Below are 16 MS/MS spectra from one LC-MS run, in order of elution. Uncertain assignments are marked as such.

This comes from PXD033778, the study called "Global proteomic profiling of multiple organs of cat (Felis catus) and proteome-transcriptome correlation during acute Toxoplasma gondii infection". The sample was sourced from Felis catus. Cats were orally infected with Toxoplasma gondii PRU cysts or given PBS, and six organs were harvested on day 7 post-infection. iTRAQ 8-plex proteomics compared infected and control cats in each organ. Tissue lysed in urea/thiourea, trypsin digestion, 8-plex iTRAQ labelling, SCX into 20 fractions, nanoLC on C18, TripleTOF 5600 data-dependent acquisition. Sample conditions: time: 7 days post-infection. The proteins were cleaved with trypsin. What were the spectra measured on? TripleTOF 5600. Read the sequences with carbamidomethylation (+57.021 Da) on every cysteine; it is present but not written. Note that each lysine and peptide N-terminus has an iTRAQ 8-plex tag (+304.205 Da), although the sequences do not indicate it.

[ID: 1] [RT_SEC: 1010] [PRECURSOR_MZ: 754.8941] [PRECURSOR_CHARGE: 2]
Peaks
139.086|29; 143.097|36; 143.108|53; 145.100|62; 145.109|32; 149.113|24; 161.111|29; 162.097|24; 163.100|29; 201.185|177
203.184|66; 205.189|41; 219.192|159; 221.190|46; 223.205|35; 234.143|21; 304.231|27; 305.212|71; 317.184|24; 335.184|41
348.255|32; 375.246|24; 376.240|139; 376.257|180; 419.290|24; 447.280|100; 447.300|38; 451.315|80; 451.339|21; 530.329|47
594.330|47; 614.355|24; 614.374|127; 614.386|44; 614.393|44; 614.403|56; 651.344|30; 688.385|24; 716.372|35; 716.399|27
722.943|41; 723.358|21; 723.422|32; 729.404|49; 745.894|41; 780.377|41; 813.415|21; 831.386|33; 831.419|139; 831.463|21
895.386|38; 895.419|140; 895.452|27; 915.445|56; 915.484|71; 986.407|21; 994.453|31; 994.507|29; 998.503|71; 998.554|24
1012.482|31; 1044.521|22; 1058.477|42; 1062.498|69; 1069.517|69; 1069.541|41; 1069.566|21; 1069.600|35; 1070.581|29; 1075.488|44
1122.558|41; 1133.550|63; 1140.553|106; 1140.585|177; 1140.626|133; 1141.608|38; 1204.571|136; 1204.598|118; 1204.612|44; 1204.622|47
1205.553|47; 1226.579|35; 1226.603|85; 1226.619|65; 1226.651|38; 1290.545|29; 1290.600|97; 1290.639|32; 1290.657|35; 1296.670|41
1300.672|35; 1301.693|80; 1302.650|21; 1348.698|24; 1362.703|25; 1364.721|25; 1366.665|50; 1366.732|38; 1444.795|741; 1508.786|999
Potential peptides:
  AAM(+15.99)GEDYK 0.99
Mods: oxidation on M3; Calculated monoisotopic mass: 1507.7802 Da; Error: -4.3 ppm; Source protein: Tryptophan--tRNA ligase, cytoplasmic (WARS1, A0ABI7XNA1); Position in protein: 57-64; Protein's organism: Felis catus; Measured neutral mass: 1507.774 Da
Annotation:
451.32 y1
614.39 y2
729.40 y3
915.48 y5
1062.50 y6
1133.55 y7
376.26 b1
447.28 b2
594.33 b3
651.34 b4
780.38 b5
895.42 b6
1058.48 b7
1069.54 y7-CH4SO
831.42 b6-CH4SO
348.26 a1
419.29 a2
745.89 prec-H2O^2
1508.79 prec
305.21 cleaved tag

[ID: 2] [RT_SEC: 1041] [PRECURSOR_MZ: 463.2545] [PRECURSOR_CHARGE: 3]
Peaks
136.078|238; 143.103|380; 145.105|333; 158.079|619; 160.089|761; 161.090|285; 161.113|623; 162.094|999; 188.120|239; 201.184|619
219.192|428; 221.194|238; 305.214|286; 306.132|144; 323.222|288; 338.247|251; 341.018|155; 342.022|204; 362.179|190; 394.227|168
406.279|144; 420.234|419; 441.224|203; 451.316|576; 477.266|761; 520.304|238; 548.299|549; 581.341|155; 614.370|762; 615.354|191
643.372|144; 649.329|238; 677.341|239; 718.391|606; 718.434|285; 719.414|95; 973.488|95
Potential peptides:
  DGAEPYK 0.90
Mods: only the fixed ones; Calculated monoisotopic mass: 1386.7605 Da; Error: -13.5 ppm; Source protein: IRF tryptophan pentad repeat domain-containing protein (IRF9, A0ABI8A1N7); Position in protein: 149-155; Protein's organism: Felis catus; Measured neutral mass: 1386.742 Da
Annotation:
451.32 y1
614.37 y2
420.23 b1
477.27 b2
548.30 b3
677.34 b4
520.30 a3
136.08 imm(Y)
305.21 cleaved tag

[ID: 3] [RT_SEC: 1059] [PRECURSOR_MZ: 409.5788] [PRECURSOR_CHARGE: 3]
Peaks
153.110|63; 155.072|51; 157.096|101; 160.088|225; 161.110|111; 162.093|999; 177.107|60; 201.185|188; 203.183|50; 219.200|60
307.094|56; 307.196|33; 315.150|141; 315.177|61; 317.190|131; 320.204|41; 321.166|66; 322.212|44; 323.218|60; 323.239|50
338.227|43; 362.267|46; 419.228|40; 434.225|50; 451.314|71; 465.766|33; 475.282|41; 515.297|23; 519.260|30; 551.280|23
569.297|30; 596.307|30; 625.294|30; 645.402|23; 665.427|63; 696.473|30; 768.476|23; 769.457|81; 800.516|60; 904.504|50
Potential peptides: unassigned
Measured neutral mass: 1225.715 Da

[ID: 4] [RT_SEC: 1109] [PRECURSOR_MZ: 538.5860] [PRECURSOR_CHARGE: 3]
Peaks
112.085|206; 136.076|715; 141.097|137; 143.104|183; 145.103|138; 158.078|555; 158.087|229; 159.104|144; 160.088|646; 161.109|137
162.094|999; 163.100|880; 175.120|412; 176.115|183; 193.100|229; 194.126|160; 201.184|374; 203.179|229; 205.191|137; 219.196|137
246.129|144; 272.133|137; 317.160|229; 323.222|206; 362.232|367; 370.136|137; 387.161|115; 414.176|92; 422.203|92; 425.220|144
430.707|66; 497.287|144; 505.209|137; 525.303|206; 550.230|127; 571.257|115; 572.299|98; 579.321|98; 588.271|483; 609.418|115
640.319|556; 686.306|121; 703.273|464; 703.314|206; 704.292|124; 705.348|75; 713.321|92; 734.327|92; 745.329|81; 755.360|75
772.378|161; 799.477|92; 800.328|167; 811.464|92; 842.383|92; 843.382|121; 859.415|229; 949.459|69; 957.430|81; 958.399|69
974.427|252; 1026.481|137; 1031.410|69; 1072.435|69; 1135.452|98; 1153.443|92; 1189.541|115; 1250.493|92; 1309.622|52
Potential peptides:
  GYDDRDYYSR 0.99
Mods: only the fixed ones; Calculated monoisotopic mass: 1612.7425 Da; Error: -3.9 ppm; Source protein: RRM domain-containing protein (TRA2B, A0ABI8A1B8); Position in protein: 229-238; Protein's organism: Felis catus; Measured neutral mass: 1612.736 Da
Annotation:
175.12 y1
425.22 y3
588.27 y4
703.31 y5
859.42 y6
974.43 y7
362.23 b1
525.30 b2
640.32 b3
755.36 b4
1026.48 b6
1189.54 b7
571.26 y4-NH3
842.38 y6-NH3
1072.44 y8-NH3
387.16 int. DDR
550.23 int. YDDR
136.08 imm(Y)

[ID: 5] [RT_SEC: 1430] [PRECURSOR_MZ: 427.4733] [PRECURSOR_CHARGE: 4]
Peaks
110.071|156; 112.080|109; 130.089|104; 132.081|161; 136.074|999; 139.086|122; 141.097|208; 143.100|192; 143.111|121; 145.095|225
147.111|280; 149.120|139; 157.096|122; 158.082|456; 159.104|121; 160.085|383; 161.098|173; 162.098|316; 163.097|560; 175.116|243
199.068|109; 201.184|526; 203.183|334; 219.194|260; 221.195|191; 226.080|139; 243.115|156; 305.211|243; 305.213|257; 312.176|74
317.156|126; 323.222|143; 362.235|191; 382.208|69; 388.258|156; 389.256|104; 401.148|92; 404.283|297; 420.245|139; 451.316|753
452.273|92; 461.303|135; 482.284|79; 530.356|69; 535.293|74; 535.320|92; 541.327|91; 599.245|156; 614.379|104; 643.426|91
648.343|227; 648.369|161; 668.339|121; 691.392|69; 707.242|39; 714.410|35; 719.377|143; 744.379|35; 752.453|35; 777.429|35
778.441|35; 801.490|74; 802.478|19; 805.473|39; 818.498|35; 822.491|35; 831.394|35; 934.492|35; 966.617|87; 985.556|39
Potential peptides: not identified
Measured neutral mass: 1705.864 Da

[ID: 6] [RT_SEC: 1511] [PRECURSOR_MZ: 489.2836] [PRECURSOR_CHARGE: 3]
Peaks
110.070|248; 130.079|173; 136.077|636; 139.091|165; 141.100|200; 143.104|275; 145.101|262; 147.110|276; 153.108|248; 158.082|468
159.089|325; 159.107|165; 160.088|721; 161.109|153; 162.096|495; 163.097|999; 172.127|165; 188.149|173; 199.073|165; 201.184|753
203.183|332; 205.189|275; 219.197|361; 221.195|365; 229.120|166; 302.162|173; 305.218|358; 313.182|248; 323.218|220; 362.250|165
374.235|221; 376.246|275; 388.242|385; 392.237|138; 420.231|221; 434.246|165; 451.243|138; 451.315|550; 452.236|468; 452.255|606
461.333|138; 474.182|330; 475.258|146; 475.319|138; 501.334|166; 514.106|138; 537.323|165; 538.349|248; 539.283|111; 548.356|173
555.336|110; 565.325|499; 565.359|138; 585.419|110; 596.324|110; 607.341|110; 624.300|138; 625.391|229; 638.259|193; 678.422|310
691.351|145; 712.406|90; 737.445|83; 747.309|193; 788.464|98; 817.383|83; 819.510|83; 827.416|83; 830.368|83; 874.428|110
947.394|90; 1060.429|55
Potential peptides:
  M(+15.99)LIYSSK 0.60
  M(+15.99)LLYSSK 0.05
Measured neutral mass: 1464.829 Da
Annotation, taking the likeliest candidate:
451.32 y1
538.35 y2
625.39 y3
452.26 b1
565.33 b2
678.42 b3
501.33 b2-CH4SO
136.08 imm(Y)

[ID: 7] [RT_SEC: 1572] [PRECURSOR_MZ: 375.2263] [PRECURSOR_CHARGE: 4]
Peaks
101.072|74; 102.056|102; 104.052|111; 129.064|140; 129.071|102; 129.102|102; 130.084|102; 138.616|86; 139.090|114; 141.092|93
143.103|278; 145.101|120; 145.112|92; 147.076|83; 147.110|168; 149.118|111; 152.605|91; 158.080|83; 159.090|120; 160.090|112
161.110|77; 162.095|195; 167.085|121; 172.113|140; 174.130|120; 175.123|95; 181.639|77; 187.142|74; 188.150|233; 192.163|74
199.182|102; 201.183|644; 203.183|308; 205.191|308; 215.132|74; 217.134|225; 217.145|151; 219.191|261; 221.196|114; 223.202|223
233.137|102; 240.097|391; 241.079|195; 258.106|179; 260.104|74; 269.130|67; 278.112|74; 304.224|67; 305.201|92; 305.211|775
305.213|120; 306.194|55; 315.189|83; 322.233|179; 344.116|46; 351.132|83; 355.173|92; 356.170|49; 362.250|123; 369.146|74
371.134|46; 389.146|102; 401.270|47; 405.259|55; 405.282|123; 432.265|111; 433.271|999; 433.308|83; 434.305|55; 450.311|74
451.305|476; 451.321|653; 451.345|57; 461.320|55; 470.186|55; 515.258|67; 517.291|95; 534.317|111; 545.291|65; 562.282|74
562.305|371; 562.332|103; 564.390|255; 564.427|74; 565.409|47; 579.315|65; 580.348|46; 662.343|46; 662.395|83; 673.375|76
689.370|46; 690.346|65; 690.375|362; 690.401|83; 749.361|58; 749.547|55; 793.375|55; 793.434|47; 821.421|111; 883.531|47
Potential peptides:
  QEQMLIK 0.65
Measured neutral mass: 1496.876 Da
Annotation:
451.32 y1
433.27 b1
562.31 b2
690.38 b3
821.42 b4
433.31 y1-H2O
545.29 b2-NH3
405.28 a1
534.32 a2
101.07 imm(Q)
102.06 imm(E)
104.05 imm(M)
305.21 cleaved tag

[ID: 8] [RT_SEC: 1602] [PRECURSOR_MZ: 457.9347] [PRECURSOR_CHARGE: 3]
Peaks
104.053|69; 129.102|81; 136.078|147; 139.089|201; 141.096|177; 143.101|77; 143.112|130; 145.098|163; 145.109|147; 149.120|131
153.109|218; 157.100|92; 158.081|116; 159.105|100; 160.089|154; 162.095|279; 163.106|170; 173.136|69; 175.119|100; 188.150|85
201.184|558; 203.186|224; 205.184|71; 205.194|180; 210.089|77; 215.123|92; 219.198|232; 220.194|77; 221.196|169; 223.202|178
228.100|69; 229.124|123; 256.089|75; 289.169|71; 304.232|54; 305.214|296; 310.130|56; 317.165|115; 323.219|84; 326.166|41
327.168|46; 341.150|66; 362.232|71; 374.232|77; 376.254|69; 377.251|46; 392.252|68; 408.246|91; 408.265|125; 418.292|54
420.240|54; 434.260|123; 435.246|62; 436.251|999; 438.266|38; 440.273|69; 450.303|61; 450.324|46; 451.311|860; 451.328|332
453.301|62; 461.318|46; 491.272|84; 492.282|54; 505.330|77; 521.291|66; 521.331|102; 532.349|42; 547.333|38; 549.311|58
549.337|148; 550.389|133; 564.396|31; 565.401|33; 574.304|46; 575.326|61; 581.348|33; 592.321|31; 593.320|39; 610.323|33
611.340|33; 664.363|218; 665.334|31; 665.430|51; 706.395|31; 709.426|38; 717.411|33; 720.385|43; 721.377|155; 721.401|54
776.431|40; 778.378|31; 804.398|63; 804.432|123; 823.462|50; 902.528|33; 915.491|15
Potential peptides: no reliable match
Measured neutral mass: 1370.782 Da

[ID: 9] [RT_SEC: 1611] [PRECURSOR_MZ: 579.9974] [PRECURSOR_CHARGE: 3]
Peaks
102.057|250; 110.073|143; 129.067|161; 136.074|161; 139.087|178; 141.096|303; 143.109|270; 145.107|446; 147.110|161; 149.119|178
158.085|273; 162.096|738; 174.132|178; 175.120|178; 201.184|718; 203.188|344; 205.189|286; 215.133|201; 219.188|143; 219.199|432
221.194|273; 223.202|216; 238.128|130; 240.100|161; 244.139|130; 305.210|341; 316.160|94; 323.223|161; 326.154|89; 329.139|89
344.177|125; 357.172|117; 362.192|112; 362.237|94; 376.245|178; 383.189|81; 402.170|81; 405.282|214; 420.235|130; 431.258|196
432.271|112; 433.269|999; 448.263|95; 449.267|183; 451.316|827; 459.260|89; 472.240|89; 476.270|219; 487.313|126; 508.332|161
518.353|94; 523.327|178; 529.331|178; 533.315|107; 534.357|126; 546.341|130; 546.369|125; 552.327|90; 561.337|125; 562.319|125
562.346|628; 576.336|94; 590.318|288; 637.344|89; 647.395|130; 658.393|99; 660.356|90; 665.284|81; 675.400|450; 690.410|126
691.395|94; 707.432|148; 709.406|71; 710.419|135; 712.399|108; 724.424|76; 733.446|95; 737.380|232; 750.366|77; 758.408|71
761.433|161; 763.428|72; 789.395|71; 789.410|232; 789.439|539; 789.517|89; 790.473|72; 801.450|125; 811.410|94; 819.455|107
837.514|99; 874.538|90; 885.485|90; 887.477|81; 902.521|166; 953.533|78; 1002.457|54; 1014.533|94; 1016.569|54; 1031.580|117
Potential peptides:
  QLENLEQQK 0.80
Measured neutral mass: 1736.970 Da
Annotation:
451.32 y1
707.43 y3
433.27 b1
675.40 b3
789.44 b4
902.52 b5
562.35 y2-NH3
690.41 y3-NH3
819.46 y4-NH3
529.33 b2-NH3
1014.53 b6-NH3
518.35 a2
647.40 a3
305.21 cleaved tag

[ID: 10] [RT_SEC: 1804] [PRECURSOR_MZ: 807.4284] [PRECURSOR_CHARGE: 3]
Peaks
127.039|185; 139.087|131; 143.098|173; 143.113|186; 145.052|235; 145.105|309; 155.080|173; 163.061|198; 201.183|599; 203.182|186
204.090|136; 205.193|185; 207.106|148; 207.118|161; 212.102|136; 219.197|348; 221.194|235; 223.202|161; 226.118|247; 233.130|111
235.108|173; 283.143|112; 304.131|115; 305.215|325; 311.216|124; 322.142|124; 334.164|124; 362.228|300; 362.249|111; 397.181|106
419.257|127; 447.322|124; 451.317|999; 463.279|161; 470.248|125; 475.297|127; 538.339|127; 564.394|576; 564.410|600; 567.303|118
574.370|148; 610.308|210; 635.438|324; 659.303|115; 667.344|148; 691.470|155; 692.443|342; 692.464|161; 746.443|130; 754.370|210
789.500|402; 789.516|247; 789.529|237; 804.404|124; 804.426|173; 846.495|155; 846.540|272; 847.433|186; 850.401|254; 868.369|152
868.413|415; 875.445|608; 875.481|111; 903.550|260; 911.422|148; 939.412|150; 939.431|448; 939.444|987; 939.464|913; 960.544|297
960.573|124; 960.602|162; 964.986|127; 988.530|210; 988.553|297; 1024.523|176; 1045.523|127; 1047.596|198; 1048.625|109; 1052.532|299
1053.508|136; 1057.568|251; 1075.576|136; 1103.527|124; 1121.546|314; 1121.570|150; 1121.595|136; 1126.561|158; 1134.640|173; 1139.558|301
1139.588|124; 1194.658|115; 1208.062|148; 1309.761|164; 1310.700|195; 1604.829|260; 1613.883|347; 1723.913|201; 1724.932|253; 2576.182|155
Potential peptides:
  GTM(+15.99)GSNALSFSSGGGPGAIK 0.99
Mods: oxidation on M3; Calculated monoisotopic mass: 2419.2627 Da; Error: +0.3 ppm; Source protein: Keratin, type II cytoskeletal 7 (KRT7, A0ABI8AL73); Position in protein: 435-454; Protein's organism: Felis catus; Measured neutral mass: 2419.263 Da
Annotation:
451.32 y1
564.41 y2
635.44 y3
692.46 y4
789.52 y5
846.54 y6
903.55 y7
960.57 y8
1047.60 y9
1134.64 y10
362.23 b1
463.28 b2
610.31 b3
667.34 b4
754.37 b5
868.41 b6
939.44 b7
1052.53 b8
1139.56 b9
850.40 b6-H2O
875.45 b7-CH4SO
988.53 b8-CH4SO
1121.55 b9-H2O
212.10 int. GGP
226.12 int. PGA

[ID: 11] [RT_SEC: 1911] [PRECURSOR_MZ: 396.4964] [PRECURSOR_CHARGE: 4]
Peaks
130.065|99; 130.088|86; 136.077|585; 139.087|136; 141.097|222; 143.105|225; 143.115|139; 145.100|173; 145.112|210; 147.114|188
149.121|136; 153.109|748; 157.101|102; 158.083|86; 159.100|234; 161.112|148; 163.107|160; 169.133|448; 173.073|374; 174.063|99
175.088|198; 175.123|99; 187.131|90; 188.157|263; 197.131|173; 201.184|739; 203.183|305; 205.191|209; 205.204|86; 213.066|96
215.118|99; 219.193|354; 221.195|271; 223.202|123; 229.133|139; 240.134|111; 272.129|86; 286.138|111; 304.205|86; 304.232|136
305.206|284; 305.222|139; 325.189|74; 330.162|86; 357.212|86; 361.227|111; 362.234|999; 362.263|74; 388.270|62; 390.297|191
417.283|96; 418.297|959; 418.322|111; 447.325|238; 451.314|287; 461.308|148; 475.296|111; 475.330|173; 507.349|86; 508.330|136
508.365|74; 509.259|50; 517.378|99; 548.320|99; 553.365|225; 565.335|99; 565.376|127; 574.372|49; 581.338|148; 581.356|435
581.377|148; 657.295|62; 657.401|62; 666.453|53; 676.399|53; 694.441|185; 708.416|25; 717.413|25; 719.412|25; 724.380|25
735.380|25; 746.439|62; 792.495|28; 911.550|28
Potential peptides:
  LYLPVQNK 0.55
Measured neutral mass: 1581.956 Da
Annotation:
451.31 y1
792.50 y4
418.30 b1
581.36 b2
694.44 b3
676.40 y3-NH3
390.30 a1
553.37 a2
666.45 a3
136.08 imm(Y)

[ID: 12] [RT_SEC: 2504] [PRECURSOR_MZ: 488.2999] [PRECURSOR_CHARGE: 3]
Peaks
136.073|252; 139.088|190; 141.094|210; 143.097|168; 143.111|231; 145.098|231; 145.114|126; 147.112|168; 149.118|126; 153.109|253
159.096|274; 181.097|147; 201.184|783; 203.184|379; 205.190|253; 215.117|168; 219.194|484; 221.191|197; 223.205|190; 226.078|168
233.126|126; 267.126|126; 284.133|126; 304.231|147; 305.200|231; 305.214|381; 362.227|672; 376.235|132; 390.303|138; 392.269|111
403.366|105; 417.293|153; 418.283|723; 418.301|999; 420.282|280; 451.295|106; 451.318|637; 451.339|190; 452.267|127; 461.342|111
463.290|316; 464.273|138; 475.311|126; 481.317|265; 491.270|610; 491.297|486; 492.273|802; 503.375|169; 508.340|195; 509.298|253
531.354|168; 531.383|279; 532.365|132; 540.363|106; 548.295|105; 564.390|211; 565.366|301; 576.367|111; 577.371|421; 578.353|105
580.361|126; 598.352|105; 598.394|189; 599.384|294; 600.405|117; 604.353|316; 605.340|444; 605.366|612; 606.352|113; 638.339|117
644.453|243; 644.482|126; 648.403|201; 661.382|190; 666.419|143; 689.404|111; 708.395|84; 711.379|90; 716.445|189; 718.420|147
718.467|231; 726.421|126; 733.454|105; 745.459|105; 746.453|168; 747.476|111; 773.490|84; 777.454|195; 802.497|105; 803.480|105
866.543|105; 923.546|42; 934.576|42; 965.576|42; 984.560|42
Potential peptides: none found
Measured neutral mass: 1461.878 Da

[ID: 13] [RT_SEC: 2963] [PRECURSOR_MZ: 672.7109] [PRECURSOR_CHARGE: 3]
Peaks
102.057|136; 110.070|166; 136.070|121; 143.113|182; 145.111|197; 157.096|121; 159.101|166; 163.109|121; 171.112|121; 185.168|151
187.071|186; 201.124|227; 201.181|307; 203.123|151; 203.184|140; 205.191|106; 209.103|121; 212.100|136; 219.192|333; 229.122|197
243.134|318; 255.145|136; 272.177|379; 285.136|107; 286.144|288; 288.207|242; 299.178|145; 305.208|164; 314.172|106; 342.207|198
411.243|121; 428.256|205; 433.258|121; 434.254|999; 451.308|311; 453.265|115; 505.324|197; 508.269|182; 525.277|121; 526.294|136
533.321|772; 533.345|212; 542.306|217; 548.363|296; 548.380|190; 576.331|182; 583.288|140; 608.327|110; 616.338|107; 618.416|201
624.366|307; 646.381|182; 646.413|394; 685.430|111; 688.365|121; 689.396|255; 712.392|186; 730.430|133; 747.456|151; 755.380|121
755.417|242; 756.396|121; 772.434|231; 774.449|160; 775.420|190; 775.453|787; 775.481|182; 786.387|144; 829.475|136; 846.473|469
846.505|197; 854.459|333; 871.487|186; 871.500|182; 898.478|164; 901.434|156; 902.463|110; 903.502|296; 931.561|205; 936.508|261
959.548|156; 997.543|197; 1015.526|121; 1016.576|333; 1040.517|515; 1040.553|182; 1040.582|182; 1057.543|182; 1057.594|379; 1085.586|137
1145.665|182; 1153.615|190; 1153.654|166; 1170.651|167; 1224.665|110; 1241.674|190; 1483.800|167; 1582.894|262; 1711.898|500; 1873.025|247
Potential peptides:
  EVLEALGEVMVNRPR 0.99
Mods: only the fixed ones; Calculated monoisotopic mass: 2015.1140 Da; Error: -1.6 ppm; Source protein: ABC transporter domain-containing protein (ABCF1, A0ABI7ZVV5); Position in protein: 827-841; Protein's organism: Felis catus; Measured neutral mass: 2015.111 Da
Annotation:
272.18 y2
542.31 y4
772.43 y6
871.49 y7
1057.54 y9
1170.65 y10
1241.67 y11
1483.80 y13
1582.89 y14
434.25 b1
533.32 b2
646.41 b3
775.45 b4
846.47 b5
1016.58 b7
255.15 y2-NH3
411.24 y3-NH3
624.37 y5-NH3
854.46 y7-NH3
1040.52 y9-NH3
1153.62 y10-NH3
1224.67 y11-NH3
505.32 a2
618.42 a3
747.46 a4
314.17 int. LEA

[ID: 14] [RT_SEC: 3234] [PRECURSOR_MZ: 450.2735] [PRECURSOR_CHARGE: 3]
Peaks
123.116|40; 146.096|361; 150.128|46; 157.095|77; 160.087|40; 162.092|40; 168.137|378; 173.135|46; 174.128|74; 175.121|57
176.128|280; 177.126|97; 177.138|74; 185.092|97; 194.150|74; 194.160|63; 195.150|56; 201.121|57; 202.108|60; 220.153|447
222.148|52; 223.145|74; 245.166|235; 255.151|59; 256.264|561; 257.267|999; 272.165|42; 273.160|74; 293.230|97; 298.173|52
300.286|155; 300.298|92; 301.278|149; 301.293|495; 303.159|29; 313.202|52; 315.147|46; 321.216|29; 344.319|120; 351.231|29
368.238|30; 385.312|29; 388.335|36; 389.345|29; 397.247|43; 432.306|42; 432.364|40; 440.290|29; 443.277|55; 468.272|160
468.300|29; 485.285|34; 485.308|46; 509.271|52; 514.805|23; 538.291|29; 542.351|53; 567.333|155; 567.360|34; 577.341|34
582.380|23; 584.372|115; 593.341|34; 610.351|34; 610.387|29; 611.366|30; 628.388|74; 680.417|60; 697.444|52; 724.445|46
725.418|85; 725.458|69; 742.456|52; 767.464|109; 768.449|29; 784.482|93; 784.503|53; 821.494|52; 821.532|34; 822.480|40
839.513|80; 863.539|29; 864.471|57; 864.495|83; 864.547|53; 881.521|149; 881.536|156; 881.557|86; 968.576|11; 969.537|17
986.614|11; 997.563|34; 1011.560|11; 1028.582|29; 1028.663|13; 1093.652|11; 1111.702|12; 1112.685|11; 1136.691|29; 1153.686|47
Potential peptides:
  YPISRPRR 0.55
Measured neutral mass: 1347.799 Da
Annotation:
175.12 y1
584.37 y4
784.48 y6
881.54 y7
468.27 b1
767.46 y6-NH3

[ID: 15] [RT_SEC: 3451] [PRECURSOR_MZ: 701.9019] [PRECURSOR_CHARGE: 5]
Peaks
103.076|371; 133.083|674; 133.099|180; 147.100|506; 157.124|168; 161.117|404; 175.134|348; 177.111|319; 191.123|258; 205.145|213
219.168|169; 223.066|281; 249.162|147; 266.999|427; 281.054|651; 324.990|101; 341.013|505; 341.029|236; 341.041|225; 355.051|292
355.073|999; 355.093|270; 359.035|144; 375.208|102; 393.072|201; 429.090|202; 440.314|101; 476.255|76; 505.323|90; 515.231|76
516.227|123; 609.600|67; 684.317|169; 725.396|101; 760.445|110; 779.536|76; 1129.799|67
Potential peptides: unidentified
Measured neutral mass: 3504.473 Da

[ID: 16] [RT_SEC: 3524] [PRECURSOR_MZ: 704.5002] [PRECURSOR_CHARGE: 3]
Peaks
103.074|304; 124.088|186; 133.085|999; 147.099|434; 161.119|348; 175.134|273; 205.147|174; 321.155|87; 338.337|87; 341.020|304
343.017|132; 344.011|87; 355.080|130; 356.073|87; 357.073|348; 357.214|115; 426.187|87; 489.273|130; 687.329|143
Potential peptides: no peptide assigned
Measured neutral mass: 2110.479 Da